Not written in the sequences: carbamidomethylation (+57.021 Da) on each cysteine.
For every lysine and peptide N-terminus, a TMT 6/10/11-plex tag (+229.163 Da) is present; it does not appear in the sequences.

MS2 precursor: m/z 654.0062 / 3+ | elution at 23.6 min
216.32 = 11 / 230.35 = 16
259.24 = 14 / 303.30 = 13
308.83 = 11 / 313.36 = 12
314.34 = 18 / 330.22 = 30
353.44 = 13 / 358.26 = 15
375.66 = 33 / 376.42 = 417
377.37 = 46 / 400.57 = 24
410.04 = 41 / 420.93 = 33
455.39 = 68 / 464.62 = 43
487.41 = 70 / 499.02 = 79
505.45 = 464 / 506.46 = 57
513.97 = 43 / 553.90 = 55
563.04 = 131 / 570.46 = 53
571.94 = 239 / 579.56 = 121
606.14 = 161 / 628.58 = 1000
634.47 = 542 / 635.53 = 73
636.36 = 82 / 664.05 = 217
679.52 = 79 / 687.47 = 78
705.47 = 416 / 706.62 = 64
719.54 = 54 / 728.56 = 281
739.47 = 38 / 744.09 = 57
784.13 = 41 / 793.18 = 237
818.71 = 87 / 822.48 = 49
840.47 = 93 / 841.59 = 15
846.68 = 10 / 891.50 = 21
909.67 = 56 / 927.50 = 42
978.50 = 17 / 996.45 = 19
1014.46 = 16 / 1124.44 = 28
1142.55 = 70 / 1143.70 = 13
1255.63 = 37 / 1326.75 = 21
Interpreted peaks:
376.42  y1
505.45  y2
634.47  y3
705.47  y4
818.71  y5
410.04  y5 2+
739.47  b4
840.47  b5
927.50  b6
1142.55  b8
571.94  b8 2+
1255.63  b9
628.58  b9 2+
1326.75  b10
664.05  b10 2+
728.56  b11 2+
487.41  y2-H2O
687.47  y4-H2O
822.48  b5-H2O
455.39  b6-H2O 2+
499.02  b7-H2O 2+
563.04  b8-H2O 2+
579.56  b9-H3PO4 2+
679.52  b11-H3PO4 2+
719.54  b11-H2O 2+
744.09  b12-H3PO4 2+
784.13  b12-H2O 2+
793.18  b12 2+ or y12-H2O 2+
377.37  y1 M+1
506.46  y2 M+1
635.53  y3 M+1
706.62  y4 M+1
841.59  b5 M+1
1143.70  b8 M+1
Interpretation: QTS[Phospho]LTSSQLAEEK
Confidence: 75%
Alternative assignments: QT[Phospho]SLTSSQLAEEK, probability 20%
From protein: Angiomotin-like protein 1 (AMOTL1, Q8IY63) | Organism: Homo sapiens | Observed mass: 1958.997 Da

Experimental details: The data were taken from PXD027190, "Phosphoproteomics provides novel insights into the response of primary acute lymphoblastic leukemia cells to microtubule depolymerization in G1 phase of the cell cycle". Sample source (organism): Homo sapiens. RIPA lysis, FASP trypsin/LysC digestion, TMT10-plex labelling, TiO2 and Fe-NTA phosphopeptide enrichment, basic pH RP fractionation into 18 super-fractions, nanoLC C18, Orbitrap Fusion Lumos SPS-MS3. Sample conditions: strain: ALL-5 primary acute lymphoblastic leukemia cells; material: cells (G1 phase, elutriated); health: acute lymphoblastic leukemia; medium: Iscove's Modified Dulbecco's Medium with supplements; extract: phosphopeptide enriched (TiO2 and Fe-NTA). The enzyme used for digestion was trypsin. Analysis was carried out on Orbitrap Fusion Lumos. Low-resolution MS/MS; allow 0.5 m/z on fragment masses.